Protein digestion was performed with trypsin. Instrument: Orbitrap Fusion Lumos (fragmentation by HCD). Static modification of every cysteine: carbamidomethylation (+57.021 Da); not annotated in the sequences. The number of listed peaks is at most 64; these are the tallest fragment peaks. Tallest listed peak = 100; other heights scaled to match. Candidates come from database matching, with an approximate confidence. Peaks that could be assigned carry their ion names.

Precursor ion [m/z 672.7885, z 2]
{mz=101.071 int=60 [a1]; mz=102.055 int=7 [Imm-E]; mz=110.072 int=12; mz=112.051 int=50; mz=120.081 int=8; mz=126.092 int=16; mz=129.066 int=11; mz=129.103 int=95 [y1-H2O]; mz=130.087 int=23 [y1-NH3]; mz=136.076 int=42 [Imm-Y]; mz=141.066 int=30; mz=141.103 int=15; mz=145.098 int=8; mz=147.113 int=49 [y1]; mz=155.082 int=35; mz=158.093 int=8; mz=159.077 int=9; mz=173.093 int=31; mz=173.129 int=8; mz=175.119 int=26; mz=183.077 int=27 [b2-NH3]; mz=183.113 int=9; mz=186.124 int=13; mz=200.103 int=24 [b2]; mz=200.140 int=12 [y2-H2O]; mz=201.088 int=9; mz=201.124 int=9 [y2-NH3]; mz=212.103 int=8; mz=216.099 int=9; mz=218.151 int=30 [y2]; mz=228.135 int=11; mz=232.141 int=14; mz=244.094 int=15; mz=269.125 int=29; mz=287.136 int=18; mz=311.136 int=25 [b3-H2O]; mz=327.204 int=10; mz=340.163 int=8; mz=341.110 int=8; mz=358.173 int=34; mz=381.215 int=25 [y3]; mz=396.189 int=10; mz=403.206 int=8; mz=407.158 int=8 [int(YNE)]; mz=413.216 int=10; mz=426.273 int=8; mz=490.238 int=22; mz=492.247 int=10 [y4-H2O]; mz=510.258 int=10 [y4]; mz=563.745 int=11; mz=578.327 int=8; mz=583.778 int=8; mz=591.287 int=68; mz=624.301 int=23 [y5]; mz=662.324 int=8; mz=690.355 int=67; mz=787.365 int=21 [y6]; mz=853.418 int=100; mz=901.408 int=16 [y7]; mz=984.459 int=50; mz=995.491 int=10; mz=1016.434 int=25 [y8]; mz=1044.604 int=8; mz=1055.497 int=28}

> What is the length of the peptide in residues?
A total of 11 residues.

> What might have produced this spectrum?
QAEDNYNEYAK
Chance of being right: 99%
Other possibilities: none found